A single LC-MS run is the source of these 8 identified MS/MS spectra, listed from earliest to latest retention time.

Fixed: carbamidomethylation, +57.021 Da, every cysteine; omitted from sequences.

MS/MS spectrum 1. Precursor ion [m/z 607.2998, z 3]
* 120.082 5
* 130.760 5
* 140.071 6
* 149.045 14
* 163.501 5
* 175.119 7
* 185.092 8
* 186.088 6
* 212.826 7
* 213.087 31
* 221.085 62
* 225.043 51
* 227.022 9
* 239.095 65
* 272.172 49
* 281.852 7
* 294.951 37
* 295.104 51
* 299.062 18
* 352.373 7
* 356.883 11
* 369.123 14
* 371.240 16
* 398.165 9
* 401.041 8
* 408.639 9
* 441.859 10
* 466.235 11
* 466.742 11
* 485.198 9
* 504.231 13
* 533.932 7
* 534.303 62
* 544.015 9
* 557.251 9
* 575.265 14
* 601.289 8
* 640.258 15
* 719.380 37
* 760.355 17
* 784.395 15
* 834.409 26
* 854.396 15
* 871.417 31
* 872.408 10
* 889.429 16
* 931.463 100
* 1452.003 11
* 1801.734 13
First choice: ETTDKNLSPDGQYVPR (prob. 0.99)
Modifications: none; Precursor error: +1.5 ppm
Peak annotations: y8 at 931.463, y4 at 534.303, y2 at 272.172, y6 at 719.380, b8-H2O at 871.417, b2-H2O at 213.087, y7 at 834.409, y3 at 371.240, b8 at 889.429, b5 at 575.265, y8²⁺ isotope at 466.742, y8²⁺ at 466.235, b5-H2O at 557.251, PDGQ internal at 398.165, precursor-H2O³⁺ at 601.289, SP internal at 185.092, y1 at 175.119, GQ internal at 186.088

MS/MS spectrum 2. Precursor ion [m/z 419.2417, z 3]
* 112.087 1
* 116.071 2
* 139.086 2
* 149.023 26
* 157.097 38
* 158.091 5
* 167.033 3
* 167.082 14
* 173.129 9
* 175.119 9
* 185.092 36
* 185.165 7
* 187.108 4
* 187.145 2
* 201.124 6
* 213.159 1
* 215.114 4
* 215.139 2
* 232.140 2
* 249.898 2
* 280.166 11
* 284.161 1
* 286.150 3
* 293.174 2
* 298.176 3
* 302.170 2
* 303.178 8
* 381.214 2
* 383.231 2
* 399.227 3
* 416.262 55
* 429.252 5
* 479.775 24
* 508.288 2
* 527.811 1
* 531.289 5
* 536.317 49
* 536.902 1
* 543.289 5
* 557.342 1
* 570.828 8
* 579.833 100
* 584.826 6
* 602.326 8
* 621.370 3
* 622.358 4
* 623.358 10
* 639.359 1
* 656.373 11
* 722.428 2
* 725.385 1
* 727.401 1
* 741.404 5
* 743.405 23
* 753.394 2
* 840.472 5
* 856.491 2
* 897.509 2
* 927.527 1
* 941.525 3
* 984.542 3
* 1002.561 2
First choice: PSLTVRADIAGR (prob. 0.99)
Modifications: none; Precursor error: -0.9 ppm
Peak annotations: y11²⁺ at 579.833, y4 at 416.262, y10²⁺ at 536.317, a2 at 157.097, b2 at 185.092, y9²⁺ at 479.775, b2-H2O at 167.082, b3-H2O at 280.166, y1 at 175.119, SL-CO internal at 173.129, y6 at 602.326, y3 at 303.178, y11-H2O²⁺ at 570.828, SL internal at 201.124, y5 at 531.289, y8²⁺ at 429.252, y1-NH3 at 158.091, y7-NH3 at 741.404, y2-NH3 at 215.114, y9-NH3 at 941.525, b3 at 298.176, y3-NH3 at 286.150, b4 at 399.227, y2 at 232.140, SLT internal at 302.170, LT-CO internal at 187.145, b4-H2O at 381.214, LT internal at 215.139, imm R-NH3 at 112.087, SLT-H2O internal at 284.161

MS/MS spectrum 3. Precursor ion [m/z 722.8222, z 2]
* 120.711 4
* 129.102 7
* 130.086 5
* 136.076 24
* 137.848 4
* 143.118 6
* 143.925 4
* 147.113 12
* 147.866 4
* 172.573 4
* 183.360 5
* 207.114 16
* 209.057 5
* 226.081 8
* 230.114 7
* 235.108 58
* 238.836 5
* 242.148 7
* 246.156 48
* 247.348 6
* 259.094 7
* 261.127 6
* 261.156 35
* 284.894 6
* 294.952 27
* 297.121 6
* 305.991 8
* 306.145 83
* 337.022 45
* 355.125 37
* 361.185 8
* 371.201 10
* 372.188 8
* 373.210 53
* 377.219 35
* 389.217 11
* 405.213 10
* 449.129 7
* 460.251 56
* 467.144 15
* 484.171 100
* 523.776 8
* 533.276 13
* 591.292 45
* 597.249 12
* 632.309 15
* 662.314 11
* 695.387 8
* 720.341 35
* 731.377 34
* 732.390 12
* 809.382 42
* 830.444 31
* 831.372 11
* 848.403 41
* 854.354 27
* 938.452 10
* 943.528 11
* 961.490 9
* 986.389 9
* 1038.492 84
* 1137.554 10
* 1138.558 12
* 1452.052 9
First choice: [Gln->pyro-Glu]-QNEEIQEMAQNK (prob. 0.99)
Modifications: cyclisation to pyroglutamate on the N-terminus; Precursor error: -0.1 ppm
Peak annotations: b4 at 484.171, y4 at 460.251, y5 at 591.292, y7 at 848.403, b3 at 355.125, y6 at 720.341, y2 at 261.156, b7 at 854.354, b4-NH3 at 467.144, y1 at 147.113, b5 at 597.249, y7-NH3 at 831.372, y3 at 389.217, y3-H2O at 371.201, y8 at 961.490, y3-NH3 at 372.188, b2 at 226.081, y1-H2O at 129.102, y1-NH3 at 130.086, b2-NH3 at 209.057

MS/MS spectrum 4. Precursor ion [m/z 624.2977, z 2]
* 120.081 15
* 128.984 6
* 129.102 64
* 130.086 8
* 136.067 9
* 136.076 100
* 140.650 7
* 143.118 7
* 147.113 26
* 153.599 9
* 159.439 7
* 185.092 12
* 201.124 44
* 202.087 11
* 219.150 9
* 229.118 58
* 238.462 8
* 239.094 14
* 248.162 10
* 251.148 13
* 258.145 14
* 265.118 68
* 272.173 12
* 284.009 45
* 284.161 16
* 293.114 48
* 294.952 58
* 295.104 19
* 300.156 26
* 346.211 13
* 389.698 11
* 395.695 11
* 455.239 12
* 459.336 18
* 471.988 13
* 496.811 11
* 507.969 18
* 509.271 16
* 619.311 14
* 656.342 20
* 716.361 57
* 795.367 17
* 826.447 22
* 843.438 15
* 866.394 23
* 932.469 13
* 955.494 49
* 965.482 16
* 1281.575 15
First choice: YEEGLFYAQK (prob. 0.99)
Modifications: none; Precursor error: -4.9 ppm
Peak annotations: imm Y at 136.076, a2 at 265.118, y1-H2O at 129.102, y8 at 955.494, b2 at 293.114, y1 at 147.113, EGL internal at 300.156, y7 at 826.447, y5 at 656.342, y4 at 509.271, imm F at 120.081, y2-NH3 at 258.145, y3 at 346.211, y1-NH3 at 130.086

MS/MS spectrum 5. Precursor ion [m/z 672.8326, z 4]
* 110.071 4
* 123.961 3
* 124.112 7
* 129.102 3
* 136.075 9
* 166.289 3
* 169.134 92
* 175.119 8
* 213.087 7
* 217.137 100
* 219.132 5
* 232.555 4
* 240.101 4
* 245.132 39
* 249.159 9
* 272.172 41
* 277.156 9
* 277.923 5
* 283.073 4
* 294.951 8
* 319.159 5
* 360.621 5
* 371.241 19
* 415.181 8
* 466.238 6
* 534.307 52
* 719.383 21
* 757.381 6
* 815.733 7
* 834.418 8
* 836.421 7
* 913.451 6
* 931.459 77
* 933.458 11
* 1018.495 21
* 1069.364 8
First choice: IMLNLM[Oxidation]HETTDKNLSPDGQYVPR (prob. 0.90)
Modifications: oxidation on M6; Precursor error: -1.3 ppm
Peak annotations: a2 at 217.137, y8 at 931.459, y4 at 534.307, y2 at 272.172, b2 at 245.132, y6 at 719.383, y9 at 1018.495, y3 at 371.241, imm Y at 136.075, y7 at 834.418, y1 at 175.119, PD internal at 213.087, y8²⁺ at 466.238, y8-H2O at 913.451, imm H at 110.071

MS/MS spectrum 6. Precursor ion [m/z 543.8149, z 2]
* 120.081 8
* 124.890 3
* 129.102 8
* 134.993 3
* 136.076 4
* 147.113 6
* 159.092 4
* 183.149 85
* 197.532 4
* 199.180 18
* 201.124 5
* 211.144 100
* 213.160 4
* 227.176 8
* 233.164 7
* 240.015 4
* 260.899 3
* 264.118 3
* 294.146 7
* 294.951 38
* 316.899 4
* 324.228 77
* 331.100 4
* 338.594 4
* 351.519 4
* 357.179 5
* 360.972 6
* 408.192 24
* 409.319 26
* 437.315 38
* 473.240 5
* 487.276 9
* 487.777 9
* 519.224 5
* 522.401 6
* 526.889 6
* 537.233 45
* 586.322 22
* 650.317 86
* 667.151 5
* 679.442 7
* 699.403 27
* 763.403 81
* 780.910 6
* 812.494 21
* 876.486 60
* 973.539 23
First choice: LPLLIENM[Oxidation]K (prob. 0.99)
Modifications: oxidation on M8; Precursor error: -0.2 ppm
Peak annotations: b2 at 211.144, y5 at 650.317, a2 at 183.149, y6 at 763.403, b3 at 324.228, y7 at 876.486, y4 at 537.233, b4 at 437.315, y6-CH4SO at 699.403, a4 at 409.319, y3 at 408.192, y8 at 973.539, y5-CH4SO at 586.322, y7-CH4SO at 812.494, LL-CO internal at 199.180, y8²⁺ isotope at 487.777, y8²⁺ at 487.276, LL internal at 227.176, y1-H2O at 129.102, b6 at 679.442, y2 at 294.146, y1 at 147.113, y4-H2O at 519.224, IEN internal at 357.179

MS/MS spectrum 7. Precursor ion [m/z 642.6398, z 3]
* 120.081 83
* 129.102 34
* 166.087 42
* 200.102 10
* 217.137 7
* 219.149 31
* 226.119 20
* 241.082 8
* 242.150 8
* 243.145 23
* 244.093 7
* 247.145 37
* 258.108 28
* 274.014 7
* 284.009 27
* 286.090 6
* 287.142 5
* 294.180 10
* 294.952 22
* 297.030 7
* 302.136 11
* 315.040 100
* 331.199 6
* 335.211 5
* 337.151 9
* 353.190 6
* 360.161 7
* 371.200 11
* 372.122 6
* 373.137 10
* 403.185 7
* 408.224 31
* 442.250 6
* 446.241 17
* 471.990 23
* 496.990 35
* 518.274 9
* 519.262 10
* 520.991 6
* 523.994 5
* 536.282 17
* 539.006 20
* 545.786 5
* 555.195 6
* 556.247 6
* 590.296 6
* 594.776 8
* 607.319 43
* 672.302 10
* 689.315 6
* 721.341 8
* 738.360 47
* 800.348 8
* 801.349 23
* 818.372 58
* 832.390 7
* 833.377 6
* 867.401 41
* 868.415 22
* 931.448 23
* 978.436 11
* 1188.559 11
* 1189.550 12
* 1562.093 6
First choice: VFAQNEEIQEMAQNKF (prob. 0.99)
Modifications: none; Precursor error: -0.7 ppm
Peak annotations: imm F at 120.081, b7 at 818.372, y6 at 738.360, y5 at 607.319, y1 at 166.087, y7 at 867.401, b2 at 247.145, y3 at 408.224, a2 at 219.149, QE internal at 258.108, NK internal at 243.145, b8 at 931.448, b7-NH3 at 801.349, b4 at 446.241, y4 at 536.282, b10 at 1188.559, y8-NH3 at 978.436, y4-NH3 at 519.262, AQ internal at 200.102, NEE internal at 373.137, y2 at 294.180, b6-NH3 at 672.302, y4-H2O at 518.274, IQ internal at 242.150, b7-H2O at 800.348, y6-NH3 at 721.341, NE internal at 244.093, b6 at 689.315, y5-NH3 at 590.296

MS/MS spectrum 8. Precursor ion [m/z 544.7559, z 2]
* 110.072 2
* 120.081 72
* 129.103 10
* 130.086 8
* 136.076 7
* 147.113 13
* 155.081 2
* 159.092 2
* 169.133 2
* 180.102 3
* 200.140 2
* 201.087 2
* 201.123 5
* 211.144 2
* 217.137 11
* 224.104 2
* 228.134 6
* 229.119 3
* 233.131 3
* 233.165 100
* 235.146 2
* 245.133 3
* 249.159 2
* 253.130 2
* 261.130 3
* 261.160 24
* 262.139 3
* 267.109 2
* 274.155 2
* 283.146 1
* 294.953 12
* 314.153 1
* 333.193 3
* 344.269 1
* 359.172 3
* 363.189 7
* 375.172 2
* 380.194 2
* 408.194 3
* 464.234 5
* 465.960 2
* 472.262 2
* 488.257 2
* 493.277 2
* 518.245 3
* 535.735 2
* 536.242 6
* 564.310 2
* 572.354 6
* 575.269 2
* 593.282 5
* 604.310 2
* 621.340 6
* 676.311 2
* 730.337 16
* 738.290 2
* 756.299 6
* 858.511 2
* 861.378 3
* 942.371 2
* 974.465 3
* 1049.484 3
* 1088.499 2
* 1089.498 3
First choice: NLMHETTDK (prob. 0.99)
Modifications: none; Precursor error: +0.4 ppm
Peak annotations: y6 at 730.337, y1 at 147.113, y1-H2O at 129.103, y1-NH3 at 130.086, y3 at 363.189, b2 at 228.134, precursor-NH3²⁺ at 536.242, y5 at 593.282, y4 at 464.234, b3 at 359.172, y2 at 262.139, y8 at 974.465, y7 at 861.378, precursor isotope at 1089.498, y5-H2O at 575.269, precursor at 1088.499, imm H at 110.072, y4-NH3²⁺ at 224.104, a2 at 200.140

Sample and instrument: Sampled organism(s): Homo sapiens. Frag. method: HCD.